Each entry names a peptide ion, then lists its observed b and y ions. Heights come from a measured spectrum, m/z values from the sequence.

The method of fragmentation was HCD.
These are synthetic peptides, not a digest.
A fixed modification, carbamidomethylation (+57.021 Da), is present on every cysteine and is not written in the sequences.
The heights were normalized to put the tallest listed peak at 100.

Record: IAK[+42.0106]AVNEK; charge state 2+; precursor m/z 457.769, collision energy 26
147.113 7 y1
185.128 36 b2
276.155 4 y2
355.234 28 b3
365.708 39 y6^2
390.198 19 y3
401.227 36 y7^2
426.271 5 b4
489.267 22 y4
525.340 1 b5
560.304 74 y5
730.409 100 y6
801.446 92 y7

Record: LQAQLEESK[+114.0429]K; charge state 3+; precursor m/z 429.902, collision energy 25
147.113 9 y1
238.645 4 y3^2
242.150 44 b2
313.187 23 b3
389.251 17 y2
424.230 22 y6^2
441.246 66 b4
476.283 73 y3
488.259 2 y7^2
523.777 10 y8^2
554.330 38 b5
605.325 100 y4
683.372 7 b6
734.368 38 y5
812.415 4 b7
847.452 26 y6

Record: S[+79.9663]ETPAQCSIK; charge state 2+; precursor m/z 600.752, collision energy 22
147.113 5 y1
260.197 2 y2
297.048 15 b2
347.229 3 y3
398.096 38 b3
402.208 17 y7^2
452.731 18 y8^2
507.260 11 y4
635.318 5 y5
694.244 1 b6
706.355 4 y6
803.408 100 y7
904.456 11 y8

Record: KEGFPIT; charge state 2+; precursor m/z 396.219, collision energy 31
120.066 70 y1
233.150 3 y2
258.145 17 b2
280.147 2 b5^2
315.166 2 b3
330.202 2 y3
462.235 100 b4
559.287 26 b5
672.372 6 b6

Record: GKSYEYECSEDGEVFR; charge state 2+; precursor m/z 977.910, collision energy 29
175.119 23 y1
186.124 55 b2
273.156 23 b3
322.187 18 y2
421.256 18 y3
436.219 18 b4
565.262 18 b5
607.320 86 y5
722.347 23 y6
728.325 14 b6
851.389 23 y7
857.368 18 b7
938.421 55 y8
949.399 14 y15^2
1017.398 9 b8
1098.452 77 y9
1227.495 73 y10
1233.473 5 b10
1348.500 14 b11
1390.558 100 y11
1519.601 59 y12
1534.564 5 b13
1682.664 27 y13
1769.696 36 y14
1780.701 5 b15

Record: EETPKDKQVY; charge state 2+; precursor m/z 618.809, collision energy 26
182.081 24 y1
259.092 49 b2
281.150 57 y2
360.140 38 b3
390.716 7 y6^2
409.208 8 y3
439.243 37 y7^2
478.738 18 b8^2
489.766 87 y8^2
528.272 89 b9^2
537.303 12 y4
554.288 24 y9^2
652.330 7 y5
700.315 7 b6
780.425 9 y6
828.410 29 b7
877.478 100 y7
956.468 53 b8
978.525 27 y8
1055.537 11 b9